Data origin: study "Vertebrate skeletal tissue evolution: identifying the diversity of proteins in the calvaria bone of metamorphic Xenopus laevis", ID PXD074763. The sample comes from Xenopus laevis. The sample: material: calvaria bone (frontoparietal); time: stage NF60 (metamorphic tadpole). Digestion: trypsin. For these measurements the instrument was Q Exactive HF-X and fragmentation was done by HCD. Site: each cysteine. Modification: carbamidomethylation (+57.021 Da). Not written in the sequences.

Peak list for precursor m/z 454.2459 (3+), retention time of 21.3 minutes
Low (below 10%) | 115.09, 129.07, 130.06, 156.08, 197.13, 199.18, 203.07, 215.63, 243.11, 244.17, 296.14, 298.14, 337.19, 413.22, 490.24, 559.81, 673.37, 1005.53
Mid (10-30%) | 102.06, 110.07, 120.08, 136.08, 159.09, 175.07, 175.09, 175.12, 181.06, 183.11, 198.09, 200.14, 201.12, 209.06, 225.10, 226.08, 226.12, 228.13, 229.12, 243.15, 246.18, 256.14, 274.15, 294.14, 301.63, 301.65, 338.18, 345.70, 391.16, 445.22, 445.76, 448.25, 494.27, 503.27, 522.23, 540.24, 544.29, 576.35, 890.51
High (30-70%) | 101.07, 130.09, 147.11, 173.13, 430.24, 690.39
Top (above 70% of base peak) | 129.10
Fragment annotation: 147.11 is y1; 246.18 is y2; 448.25 is y3; 576.35 is y4; 690.39 is y5; 345.70 is y5^2; 890.51 is y7; 445.76 is y7^2; 1005.53 is y8; 503.27 is y8^2; 559.81 is y9^2; 243.11 is b2; 129.10 is y1-H2O; 130.09 is y1-NH3; 430.24 is y3-H2O; 673.37 is y5-NH3; 337.19 is y5-NH3^2; 494.27 is y8-H2O^2; 225.10 is b2-H2O; 226.08 is b2-NH3; 338.18 is b3-H2O; 540.24 is b5-H2O; 101.07 is a1; 445.22 is int NKW(ox); 544.29 is int NKW(ox)V; 159.09 is imm W
Match: QNLDSINKW(ox)VK
Probability: 0.90
Formula: C60H97N17O19
Explained intensity: 52%
Backbone bonds with an ion: 8 of 10
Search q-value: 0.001
Precursor neutral mass: 1359.716 Da